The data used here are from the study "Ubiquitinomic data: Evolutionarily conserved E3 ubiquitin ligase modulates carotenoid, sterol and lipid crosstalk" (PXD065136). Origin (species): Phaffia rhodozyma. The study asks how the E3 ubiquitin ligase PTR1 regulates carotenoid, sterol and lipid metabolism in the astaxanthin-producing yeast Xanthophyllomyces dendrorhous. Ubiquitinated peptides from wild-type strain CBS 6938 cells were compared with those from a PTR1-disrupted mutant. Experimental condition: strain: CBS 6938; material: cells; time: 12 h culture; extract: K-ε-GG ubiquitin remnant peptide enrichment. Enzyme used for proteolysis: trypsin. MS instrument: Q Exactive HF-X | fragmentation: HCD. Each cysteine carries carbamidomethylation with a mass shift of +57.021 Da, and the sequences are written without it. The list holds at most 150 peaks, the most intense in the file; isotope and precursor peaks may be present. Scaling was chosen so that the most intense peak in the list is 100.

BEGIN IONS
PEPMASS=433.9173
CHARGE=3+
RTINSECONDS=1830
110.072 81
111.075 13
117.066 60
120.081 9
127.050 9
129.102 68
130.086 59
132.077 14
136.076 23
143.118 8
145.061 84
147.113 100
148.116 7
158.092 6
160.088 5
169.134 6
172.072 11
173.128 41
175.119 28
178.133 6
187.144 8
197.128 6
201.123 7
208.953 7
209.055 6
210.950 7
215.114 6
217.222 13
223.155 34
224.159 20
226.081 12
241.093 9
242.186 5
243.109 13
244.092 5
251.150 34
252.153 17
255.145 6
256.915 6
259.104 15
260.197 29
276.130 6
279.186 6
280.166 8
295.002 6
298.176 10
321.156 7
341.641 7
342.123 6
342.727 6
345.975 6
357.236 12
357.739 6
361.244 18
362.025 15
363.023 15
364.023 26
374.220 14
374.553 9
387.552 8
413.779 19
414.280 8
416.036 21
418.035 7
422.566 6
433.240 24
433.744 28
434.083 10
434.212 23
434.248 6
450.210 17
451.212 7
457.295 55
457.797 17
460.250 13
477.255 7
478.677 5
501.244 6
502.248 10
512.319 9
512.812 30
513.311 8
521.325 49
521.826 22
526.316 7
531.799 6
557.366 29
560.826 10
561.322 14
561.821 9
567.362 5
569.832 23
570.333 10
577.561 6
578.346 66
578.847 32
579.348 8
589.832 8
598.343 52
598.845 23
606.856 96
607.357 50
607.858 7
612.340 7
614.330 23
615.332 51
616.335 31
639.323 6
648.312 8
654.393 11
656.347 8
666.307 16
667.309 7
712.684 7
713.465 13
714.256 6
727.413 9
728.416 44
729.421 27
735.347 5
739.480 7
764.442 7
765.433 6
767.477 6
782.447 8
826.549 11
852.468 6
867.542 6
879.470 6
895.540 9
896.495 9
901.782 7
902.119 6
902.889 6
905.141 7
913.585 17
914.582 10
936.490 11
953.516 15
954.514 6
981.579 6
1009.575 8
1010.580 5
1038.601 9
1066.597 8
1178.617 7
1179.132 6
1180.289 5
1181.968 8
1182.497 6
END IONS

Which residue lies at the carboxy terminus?
Lysine, K.

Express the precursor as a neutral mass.
With 1.00728 as the proton mass, (m/z − 1.00728) × 3 = 1298.730 Da.

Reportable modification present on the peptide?
Modifications to report: none.

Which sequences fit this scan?
SGNQSLRPVTIK (99%)

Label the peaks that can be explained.
147.11: y1 +K
260.20: y2 +I
361.24: y3 +T
557.37: y5 +PV
279.19: y5²⁺
713.47: y6 +R
357.24: y6²⁺
826.55: y7 +L
413.78: y7²⁺
913.59: y8 +S
457.30: y8²⁺
521.33: y9²⁺ +Q
578.35: y10²⁺ +N
606.86: y11²⁺ +G
145.06: b2 +SG
259.10: b3 +N
129.10: y1-H2O
130.09: y1-NH3
242.19: y2-H2O
512.32: y9-H2O²⁺
512.81: y9-NH3²⁺
569.83: y10-NH3²⁺
598.34: y11-NH3²⁺
127.05: b2-H2O
241.09: b3-H2O
117.07: a2
169.13: internal PV-CO
172.07: internal GN
173.13: internal SL-CO
197.13: internal PV
201.12: internal SL
215.11: internal NQ-CO
243.11: internal NQ
280.17: internal PVT-H2O
298.18: internal PVT
148.12: y1 iso1
357.74: y6²⁺ iso1
414.28: y7²⁺ iso1
457.80: y8²⁺ iso1
513.31: y9-NH3²⁺ iso1
521.83: y9²⁺ iso1
570.33: y10-NH3²⁺ iso1
578.85: y10²⁺ iso1
579.35: y10²⁺ iso2
598.85: y11-NH3²⁺ iso1
607.36: y11²⁺ iso1
607.86: y11²⁺ iso2
914.58: y8 iso1

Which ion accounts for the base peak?
You are looking at y1 at m/z 147.113, which corresponds to the last residue (K), charge 1+.

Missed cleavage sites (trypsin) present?
The peptide contains none.

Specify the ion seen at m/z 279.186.
The ion y5²⁺ gives the peak at m/z 279.186; it corresponds to the last 5 residues (PVTIK), charge 2+.